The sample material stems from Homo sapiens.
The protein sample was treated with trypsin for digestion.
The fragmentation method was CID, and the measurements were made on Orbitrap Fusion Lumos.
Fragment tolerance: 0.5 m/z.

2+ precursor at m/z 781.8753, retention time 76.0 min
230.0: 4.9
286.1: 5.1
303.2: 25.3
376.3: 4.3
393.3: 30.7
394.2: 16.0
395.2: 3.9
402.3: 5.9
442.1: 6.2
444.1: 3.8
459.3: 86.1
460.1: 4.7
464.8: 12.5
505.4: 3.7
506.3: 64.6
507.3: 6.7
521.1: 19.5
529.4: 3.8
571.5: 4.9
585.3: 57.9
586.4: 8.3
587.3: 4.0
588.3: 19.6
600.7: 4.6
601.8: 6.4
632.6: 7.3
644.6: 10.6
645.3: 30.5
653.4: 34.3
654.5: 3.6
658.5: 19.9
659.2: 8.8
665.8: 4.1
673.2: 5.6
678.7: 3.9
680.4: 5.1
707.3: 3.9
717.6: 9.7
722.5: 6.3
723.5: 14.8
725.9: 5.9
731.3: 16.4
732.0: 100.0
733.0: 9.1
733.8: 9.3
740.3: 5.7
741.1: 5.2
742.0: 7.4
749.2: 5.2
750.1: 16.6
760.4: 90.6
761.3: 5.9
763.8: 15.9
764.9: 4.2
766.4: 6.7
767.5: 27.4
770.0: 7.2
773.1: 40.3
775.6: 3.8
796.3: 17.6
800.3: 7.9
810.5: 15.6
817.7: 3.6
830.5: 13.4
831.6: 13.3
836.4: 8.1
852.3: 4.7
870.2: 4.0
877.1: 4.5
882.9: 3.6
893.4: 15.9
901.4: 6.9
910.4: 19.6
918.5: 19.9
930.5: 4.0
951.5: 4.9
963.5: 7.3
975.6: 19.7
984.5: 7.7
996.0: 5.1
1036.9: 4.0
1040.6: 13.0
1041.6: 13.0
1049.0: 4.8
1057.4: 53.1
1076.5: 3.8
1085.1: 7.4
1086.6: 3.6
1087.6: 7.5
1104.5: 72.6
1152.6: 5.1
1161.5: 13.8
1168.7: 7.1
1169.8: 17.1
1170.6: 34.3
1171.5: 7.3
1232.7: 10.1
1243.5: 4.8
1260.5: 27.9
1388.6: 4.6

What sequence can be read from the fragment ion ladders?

The uncharged mass of the precursor at m/z 781.8753 (2+) is 1561.736 Da.

y ions: C-terminus first, starting mass water plus a proton (19.018):
y2 303.2: +284.2 = a mass that would fit F + H, or H + M(+15.99), or Q + R
y3 402.3: +99.1 = V
y4 459.3: +57.0 = G
y5 588.3: +129.0 = E
y6 645.3: +57.0 = G
y? 796.3: +151.0 = a gap (residues unknown)
y? 910.4: +114.1 = N
y? 1057.4: +147.0 = F
y? 1170.6: +113.2 = L/I
Gap between the last y ion and the whole peptide (MH+): 392.1 = Y with the terminal +229.16

The b series is read from the N-terminus and starts from a proton (1.007):
b1 393.3: +392.3 = Y with the terminal +229.16
b2 506.3: +113.0 = L/I
b3 653.4: +147.1 = F
b4 767.5: +114.1 = N
b? 918.5: +151.0 = a gap (residues unknown)
b? 975.6: +57.1 = G
b? 1104.5: +128.9 = E
b? 1161.5: +57.0 = G
b? 1260.5: +99.0 = V
b? 1388.6: +128.1 = Q
Last b ion to whole peptide (MH+, less water): 156.1 = R

The steps fix (tmt)-YLFN[gap 151.0]GEGVQR, where a mass stands for residues that they leave open. I and L are not distinguished.

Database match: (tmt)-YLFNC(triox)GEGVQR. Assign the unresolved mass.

C(triox) weighs 150.994, for the gap of 151.0.
Its calculated mass is 1561.740 Da, and the precursor gives 1561.736.

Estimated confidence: 90%
Interpreted peaks: {"y_2": 303.2, "b_1": 393.3, "y_3": 402.3, "y_4": 459.3, "b_2": 506.3, "b_2 M+1": 507.3, "y_5": 588.3, "y_6": 645.3, "b_3": 653.4, "b_3 M+1": 654.5, "b_4": 767.5, "prec-H2O 2+": 773.1, "y_7": 796.3, "y_8-NH3": 893.4, "b_5-NH3": 901.4, "y_8": 910.4, "b_5": 918.5, "b_6": 975.6, "y_9": 1057.4, "a_7": 1076.5, "b_7-H2O": 1086.6, "b_7": 1104.5, "y_10-H2O": 1152.6, "b_8": 1161.5, "y_10": 1170.6, "y_10 M+1": 1171.5, "b_9-NH3": 1243.5, "b_9": 1260.5, "b_10": 1388.6}